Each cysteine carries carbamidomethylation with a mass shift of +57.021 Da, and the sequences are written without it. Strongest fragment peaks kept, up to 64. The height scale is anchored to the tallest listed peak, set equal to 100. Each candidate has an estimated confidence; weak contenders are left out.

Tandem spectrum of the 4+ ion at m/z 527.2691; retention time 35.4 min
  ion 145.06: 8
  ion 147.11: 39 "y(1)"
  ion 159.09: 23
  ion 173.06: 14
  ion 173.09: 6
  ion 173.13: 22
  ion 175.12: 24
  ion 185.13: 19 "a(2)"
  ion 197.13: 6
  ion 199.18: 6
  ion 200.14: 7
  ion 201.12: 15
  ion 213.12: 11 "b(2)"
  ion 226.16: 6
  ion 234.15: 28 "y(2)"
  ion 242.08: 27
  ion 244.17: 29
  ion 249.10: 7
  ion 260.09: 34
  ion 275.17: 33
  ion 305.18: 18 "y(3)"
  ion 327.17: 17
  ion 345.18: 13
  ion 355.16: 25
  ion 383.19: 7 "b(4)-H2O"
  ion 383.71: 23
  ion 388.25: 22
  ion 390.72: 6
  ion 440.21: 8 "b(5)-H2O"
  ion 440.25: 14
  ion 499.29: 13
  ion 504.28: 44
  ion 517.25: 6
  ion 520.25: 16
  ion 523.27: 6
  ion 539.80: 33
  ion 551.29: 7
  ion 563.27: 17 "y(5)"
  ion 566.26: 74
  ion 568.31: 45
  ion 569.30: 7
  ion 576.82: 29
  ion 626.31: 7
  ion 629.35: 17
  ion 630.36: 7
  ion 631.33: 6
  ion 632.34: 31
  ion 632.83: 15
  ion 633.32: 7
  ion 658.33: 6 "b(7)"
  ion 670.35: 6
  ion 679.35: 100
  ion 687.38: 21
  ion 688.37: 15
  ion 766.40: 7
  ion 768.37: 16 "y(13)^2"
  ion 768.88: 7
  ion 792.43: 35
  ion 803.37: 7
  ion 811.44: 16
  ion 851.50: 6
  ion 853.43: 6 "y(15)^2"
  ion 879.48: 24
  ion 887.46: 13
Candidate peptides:
1. (+26.02)-VSSTGLSLKKEEEEEEASK, 0.35

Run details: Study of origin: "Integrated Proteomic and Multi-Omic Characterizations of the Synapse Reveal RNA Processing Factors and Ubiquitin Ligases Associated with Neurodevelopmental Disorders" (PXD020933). Organisms in this study: Homo sapiens and Mus musculus. The sample: strain: hiPSC-derived induced neurons; material: induced neurons; time: 3 weeks; extract: postsynaptic density fraction. The digestion used trypsin. Mass spectrometer Q Exactive, fragmentation HCD.